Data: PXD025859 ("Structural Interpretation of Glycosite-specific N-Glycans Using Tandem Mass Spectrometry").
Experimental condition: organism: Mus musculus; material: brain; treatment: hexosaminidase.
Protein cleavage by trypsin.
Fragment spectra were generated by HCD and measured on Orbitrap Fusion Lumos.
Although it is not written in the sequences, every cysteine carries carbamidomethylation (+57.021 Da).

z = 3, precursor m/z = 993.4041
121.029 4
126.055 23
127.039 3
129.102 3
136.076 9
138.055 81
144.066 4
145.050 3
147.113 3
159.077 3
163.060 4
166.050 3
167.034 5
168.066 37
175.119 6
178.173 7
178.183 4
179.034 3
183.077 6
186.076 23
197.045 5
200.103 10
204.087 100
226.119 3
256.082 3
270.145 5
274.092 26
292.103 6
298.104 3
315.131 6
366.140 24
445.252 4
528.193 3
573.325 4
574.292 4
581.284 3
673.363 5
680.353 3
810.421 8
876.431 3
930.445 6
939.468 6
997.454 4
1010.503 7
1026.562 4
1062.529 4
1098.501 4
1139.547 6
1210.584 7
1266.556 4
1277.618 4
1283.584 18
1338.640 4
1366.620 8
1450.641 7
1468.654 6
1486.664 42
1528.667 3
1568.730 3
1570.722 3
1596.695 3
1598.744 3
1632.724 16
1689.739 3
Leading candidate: N[Glycan:HexNAc3Hex4Fuc1NeuAc1]ATGMEVGWYR
Assignment confidence: 90%
Calculated monoisotopic mass: 2977.1792 Da
Error: +3.8 ppm
Share of listed intensity explained: 65%
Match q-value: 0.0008
Neutral mass: 2977.190 Da
Residues whose order the peaks leave open: N1-A2, G4-E6, G8-Y10
Fragment matches: 204.087 is HexNAc, 138.055 is HexNAc fragment, 1486.664 is Y1, 168.066 is HexNAc-2H2O, 274.092 is NeuAc-H2O, 366.140 is HexHexNAc, 186.076 is HexNAc-H2O, 1283.584 is Y0, 1632.724 is Y1+Fuc, 136.076 is imm. Y, 292.103 is NeuAc, 175.119 is y(1), 144.066 is HexNAc fragment, 1098.501 is y(9), 997.454 is y(8), 1689.739 is Y2, 528.193 is Hex2HexNAc, 680.353 is y(5), 159.077 is internal-TG, 581.284 is y(4)